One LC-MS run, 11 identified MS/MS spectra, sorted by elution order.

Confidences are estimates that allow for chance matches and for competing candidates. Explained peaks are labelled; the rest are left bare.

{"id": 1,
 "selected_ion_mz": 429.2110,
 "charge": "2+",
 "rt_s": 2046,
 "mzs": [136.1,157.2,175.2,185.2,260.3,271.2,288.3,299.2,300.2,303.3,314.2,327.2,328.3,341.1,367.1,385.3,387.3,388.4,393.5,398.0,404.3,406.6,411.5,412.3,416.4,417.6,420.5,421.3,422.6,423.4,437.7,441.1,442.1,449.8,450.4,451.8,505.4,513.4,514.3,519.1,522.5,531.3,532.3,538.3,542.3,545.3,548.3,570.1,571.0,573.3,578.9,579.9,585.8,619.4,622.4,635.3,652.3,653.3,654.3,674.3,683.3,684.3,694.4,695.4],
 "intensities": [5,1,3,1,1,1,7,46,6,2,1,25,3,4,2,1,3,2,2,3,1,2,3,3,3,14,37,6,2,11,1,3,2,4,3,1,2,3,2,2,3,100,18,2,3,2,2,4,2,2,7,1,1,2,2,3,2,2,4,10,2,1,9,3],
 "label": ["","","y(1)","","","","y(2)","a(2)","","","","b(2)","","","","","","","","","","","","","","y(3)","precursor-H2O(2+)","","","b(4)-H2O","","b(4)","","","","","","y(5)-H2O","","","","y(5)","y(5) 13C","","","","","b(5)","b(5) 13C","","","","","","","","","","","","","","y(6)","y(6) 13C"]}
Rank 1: YYGGELR
Est. probability: 98%
Measured neutral mass: 856.407 Da | Order not fixed by the main ion series: none

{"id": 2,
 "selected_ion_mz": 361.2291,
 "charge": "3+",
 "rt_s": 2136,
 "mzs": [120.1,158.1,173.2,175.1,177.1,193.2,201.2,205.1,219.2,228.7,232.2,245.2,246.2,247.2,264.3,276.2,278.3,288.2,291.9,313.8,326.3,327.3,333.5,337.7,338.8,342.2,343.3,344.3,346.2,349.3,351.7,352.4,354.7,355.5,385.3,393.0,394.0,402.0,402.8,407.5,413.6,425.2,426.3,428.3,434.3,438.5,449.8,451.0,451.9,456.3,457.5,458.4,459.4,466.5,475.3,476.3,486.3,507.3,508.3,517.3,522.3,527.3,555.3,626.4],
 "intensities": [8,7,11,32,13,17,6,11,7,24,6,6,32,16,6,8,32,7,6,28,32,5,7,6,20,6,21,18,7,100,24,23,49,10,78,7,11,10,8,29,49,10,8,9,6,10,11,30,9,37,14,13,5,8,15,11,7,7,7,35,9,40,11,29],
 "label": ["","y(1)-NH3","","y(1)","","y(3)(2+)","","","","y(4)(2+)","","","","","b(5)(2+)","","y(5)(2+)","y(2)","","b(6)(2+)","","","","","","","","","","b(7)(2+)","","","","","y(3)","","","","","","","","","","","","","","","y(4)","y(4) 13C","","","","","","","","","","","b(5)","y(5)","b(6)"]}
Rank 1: KVEAVVAPIR
Est. probability: 99%
Measured neutral mass: 1080.665 Da | Order not fixed by the main ion series: K1-V5

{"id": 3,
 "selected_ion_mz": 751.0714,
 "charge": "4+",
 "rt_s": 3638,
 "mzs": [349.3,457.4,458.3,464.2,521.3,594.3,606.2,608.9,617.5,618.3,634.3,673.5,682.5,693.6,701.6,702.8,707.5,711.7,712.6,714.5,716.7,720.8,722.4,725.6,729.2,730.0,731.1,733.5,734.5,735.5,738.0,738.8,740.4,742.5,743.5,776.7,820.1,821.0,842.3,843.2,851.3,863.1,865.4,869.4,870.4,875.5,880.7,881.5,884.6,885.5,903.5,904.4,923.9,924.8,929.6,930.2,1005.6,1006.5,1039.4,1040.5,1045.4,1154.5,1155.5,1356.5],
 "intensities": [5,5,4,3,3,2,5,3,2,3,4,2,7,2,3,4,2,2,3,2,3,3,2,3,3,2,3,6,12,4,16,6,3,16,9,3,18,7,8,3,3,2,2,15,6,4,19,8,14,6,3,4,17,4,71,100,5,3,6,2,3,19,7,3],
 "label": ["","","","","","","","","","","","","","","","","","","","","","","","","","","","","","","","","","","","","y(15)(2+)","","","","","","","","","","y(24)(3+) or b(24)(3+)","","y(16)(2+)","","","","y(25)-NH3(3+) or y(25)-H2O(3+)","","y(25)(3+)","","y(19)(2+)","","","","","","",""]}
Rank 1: SQFDNRDEGGQESETDFSSANISHSEK
Est. probability: 90%
Measured neutral mass: 3000.256 Da | Order not fixed by the main ion series: S1-Q2, F3-E8, G9-Q11, S13-K27

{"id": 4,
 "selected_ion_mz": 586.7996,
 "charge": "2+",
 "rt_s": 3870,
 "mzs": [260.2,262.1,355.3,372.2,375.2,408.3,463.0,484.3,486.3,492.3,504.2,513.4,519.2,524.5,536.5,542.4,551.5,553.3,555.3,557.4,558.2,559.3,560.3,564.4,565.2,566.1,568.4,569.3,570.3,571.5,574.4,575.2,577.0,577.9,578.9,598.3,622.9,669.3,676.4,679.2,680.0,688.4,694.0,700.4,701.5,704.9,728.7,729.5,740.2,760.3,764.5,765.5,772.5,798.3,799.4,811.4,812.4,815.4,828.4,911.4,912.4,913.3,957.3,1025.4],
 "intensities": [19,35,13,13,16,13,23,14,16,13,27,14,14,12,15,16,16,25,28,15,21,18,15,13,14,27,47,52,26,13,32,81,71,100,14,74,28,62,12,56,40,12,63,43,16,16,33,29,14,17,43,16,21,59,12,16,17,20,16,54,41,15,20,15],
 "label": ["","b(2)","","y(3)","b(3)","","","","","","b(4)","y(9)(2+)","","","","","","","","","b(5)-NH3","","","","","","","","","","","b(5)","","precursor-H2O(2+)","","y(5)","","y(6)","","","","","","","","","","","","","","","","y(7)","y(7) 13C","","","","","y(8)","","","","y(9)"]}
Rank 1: FNLEAPEQPK
Est. probability: 99%
Measured neutral mass: 1171.585 Da | Order not fixed by the main ion series: P6-E7, Q8-K10

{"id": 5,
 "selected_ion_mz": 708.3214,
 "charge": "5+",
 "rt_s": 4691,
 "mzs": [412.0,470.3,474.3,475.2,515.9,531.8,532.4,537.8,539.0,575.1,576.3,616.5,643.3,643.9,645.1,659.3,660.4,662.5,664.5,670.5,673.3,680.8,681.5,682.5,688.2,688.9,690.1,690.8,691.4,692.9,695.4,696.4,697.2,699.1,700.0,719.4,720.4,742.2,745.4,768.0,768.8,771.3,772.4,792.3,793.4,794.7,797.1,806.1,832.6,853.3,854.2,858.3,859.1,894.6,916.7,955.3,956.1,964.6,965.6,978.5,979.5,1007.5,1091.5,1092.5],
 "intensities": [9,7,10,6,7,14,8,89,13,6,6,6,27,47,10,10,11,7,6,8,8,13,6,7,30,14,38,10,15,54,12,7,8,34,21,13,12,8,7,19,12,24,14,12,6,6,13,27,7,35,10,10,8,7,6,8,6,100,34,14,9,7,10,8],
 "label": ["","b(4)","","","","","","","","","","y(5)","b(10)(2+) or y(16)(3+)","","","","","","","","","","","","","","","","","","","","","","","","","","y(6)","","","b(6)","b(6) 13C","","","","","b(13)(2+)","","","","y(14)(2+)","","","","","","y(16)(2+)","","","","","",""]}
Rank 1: KPEDWDEKEKIPDPDAEKPEDWDENEPEK
Est. probability: 90%
Measured neutral mass: 3536.571 Da | Order not fixed by the main ion series: K1-D4, W5-D6, E7-D13, P14-D15, A16-D23, N25-K29

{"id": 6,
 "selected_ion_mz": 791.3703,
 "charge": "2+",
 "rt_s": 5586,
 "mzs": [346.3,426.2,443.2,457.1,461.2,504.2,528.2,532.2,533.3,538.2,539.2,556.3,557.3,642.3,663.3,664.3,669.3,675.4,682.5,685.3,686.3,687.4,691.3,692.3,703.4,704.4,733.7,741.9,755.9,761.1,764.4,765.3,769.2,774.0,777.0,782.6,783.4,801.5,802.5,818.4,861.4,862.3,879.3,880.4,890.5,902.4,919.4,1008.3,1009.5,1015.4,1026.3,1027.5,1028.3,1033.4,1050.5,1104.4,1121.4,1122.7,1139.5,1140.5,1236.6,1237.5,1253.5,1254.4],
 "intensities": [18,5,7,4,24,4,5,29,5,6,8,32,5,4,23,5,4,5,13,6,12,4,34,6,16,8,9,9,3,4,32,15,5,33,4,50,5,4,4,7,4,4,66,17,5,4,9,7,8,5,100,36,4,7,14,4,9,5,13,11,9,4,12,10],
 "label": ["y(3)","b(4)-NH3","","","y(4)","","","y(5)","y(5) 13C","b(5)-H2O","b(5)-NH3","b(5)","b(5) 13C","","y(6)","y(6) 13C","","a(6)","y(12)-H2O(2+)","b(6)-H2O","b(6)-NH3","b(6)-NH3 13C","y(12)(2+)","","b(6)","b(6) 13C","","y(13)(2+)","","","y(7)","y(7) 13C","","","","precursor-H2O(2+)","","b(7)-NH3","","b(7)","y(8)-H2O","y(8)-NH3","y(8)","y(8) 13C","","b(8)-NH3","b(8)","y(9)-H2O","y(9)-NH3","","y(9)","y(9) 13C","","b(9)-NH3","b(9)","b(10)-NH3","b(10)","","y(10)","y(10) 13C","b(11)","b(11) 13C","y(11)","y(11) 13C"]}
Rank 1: VTQNLFDTMADNGR
Est. probability: 99%
Measured neutral mass: 1580.726 Da | Order not fixed by the main ion series: N12-R14

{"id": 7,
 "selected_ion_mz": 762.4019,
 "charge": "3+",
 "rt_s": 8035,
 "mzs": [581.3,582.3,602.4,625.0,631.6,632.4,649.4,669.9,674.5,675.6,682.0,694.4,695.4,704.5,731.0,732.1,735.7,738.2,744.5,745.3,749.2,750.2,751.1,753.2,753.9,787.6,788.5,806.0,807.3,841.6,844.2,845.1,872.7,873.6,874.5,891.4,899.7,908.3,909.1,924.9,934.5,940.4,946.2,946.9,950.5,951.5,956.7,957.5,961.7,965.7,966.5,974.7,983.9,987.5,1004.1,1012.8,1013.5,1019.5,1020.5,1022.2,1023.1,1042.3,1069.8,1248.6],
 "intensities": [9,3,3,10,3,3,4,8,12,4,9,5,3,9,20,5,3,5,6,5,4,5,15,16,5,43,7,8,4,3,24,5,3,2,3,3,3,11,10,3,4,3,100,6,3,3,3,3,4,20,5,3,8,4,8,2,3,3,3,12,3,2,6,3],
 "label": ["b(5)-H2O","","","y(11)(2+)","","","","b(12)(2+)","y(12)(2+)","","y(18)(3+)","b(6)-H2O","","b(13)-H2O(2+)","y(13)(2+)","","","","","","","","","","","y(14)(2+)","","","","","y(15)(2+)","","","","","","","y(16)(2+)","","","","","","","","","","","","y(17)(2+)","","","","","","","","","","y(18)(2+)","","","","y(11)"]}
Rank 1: ELLNEILLVDDASEREELGK
Est. probability: 90%
Measured neutral mass: 2284.184 Da | Order not fixed by the main ion series: E1-L2, D10-A12, S13-K20

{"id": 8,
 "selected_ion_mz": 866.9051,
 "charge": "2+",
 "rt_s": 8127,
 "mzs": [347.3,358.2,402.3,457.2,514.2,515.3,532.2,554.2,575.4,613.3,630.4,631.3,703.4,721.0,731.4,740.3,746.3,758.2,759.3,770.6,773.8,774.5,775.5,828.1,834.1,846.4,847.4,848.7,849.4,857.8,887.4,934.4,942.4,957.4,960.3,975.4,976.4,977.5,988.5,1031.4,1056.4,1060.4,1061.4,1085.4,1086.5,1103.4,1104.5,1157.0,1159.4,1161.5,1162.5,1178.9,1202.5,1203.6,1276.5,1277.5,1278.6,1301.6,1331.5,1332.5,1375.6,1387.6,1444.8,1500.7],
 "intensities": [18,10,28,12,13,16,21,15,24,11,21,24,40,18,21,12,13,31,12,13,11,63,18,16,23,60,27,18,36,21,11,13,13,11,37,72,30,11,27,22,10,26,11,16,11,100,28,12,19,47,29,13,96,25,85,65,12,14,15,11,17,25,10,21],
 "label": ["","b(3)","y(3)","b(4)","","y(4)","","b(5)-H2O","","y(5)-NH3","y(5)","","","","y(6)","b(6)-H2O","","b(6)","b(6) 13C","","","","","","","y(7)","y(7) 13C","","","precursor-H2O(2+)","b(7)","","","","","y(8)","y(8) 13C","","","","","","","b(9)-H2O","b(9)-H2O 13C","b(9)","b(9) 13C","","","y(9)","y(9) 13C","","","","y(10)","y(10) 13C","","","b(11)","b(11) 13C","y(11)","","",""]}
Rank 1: EDLVDWEDTDILNR
Est. probability: 99%
Measured neutral mass: 1731.796 Da | Order not fixed by the main ion series: E1-L3, L12-R14

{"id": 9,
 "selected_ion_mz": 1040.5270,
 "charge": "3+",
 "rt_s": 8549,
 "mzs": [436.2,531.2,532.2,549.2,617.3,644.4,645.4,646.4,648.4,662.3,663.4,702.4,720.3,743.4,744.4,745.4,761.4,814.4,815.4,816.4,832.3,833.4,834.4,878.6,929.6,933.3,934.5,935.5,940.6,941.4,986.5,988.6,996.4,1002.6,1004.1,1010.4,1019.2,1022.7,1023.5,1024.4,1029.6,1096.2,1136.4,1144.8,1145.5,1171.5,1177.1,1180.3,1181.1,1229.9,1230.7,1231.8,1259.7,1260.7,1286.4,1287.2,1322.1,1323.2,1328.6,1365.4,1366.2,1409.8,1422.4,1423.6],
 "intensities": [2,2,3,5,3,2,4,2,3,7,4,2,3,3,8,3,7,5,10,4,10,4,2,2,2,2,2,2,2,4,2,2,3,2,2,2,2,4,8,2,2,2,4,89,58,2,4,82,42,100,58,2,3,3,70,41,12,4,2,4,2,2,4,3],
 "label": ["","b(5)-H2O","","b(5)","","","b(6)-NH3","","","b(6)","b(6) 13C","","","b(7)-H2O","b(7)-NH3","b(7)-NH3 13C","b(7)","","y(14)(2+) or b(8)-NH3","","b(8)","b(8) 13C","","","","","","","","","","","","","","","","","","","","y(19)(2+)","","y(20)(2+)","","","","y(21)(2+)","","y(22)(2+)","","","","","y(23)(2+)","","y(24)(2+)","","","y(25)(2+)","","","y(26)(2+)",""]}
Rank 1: YINSAIVAPDAFDIINVEADKQLSNDQR
Est. probability: 90%
Measured neutral mass: 3118.559 Da | Order not fixed by the main ion series: Y1-I2, D10-R28

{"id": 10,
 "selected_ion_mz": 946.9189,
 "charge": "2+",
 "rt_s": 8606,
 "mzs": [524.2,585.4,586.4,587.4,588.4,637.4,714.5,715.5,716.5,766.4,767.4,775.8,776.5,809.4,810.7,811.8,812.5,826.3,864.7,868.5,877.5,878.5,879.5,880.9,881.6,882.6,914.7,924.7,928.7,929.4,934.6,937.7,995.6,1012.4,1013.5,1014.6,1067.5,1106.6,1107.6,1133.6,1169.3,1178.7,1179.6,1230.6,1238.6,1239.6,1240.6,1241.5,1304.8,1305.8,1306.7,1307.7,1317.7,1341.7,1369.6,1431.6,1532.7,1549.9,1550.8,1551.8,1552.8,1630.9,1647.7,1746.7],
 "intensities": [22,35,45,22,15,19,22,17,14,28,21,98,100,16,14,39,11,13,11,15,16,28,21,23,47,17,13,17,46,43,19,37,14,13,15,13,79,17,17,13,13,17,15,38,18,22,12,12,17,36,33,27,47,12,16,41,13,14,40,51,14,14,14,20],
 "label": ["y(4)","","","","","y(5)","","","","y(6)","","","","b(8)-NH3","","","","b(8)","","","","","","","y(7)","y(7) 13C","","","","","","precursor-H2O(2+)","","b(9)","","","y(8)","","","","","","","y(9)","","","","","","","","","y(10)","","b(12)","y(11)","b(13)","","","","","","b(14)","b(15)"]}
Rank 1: GAADFNSYWDELYDVK
Est. probability: 99%
Measured neutral mass: 1891.823 Da | Order not fixed by the main ion series: G1-F5

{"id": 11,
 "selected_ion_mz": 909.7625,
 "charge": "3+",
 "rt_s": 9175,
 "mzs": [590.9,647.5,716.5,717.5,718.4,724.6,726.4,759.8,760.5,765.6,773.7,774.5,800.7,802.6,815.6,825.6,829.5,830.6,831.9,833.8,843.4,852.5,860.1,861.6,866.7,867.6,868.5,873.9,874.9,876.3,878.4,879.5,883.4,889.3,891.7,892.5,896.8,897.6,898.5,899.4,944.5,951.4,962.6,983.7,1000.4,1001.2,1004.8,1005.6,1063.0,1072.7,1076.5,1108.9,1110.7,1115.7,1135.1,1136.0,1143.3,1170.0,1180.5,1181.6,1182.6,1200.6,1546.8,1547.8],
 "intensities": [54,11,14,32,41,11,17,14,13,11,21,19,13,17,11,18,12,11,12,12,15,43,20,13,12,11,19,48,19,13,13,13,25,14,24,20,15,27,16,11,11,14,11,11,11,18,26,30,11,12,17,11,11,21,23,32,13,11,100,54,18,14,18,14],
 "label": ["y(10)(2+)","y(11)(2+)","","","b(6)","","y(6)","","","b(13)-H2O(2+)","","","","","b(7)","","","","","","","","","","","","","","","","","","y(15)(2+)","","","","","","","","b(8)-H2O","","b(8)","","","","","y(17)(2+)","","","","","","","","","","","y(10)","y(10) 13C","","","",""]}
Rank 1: DKYPDVPFDVEEIPEEVSEFESK
Est. probability: 90%
Measured neutral mass: 2726.266 Da | Order not fixed by the main ion series: D1-V6, D9-E12, P14-V17, S18-K23

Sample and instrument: Organism: Magallana gigas. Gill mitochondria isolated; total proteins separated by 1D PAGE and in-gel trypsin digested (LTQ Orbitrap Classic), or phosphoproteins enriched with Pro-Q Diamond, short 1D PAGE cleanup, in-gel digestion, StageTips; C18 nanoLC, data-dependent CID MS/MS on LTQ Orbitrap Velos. Sample details: material: gill mitochondria; extract: phosphoprotein-enriched mitochondrial proteins. Enzyme used for proteolysis: trypsin. Fragmentation was done with CID. Fragments were measured at unit resolution, so match them within 0.5 m/z.